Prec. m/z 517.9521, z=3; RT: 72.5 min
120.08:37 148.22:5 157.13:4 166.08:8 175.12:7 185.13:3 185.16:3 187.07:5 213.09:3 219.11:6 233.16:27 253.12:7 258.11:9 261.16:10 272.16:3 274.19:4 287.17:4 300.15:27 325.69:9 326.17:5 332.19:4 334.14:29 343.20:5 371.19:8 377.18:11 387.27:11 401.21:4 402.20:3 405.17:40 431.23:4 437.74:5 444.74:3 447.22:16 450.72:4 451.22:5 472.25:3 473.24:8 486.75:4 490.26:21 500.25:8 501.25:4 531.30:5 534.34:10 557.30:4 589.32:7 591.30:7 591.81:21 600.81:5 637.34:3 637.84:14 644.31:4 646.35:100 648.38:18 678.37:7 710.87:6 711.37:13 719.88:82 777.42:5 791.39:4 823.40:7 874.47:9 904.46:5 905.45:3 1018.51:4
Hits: {"LFNRFPENFLVR": "99%"}
Mods: none
Chemical formula: C74H110N20O17
Monoisotopic mass: 1550.8358 Da
Precursor error: -0.8 ppm
Explained intensity: 54%
Observed mass: 1550.834 Da
Order taken from the database: none
Peak assignments: 646.35: y10^2+ | 719.88: y11^2+ | 120.08: imm. F | 233.16: a2 | 648.38: y5 | 637.84: y10-NH3^2+ | 711.37: y11-NH3^2+ | 387.27: y3 | 534.34: y4 | 261.16: b2 | 874.47: y7 | 678.37: b5 | 175.12: y1 | 589.32: y9^2+ | 710.87: y11-H2O^2+ | 777.42: y6 | 904.46: b7 | 531.30: b4 | 437.74: y7^2+ | 274.19: y2 | 1018.51: b8 | 501.25: b8-NH3^2+ | 637.34: y10-H2O^2+

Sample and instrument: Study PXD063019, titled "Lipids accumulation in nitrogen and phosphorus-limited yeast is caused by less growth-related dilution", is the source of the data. Organisms in this study: Yarrowia lipolytica and Rhodotorula toruloides. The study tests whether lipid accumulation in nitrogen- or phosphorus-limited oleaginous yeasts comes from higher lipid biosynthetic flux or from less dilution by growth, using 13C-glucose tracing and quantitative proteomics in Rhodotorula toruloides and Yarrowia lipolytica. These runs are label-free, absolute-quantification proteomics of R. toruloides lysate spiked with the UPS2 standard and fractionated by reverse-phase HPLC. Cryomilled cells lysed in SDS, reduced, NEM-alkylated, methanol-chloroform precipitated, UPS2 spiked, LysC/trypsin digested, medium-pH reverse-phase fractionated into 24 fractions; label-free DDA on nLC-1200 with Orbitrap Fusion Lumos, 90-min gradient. Sample conditions: strain: IFO0880; material: cells; method: label-free data-dependent acquisition, Orbitrap Fusion Lumos. Proteolysis: trypsin. MS/MS fragmentation: HCD.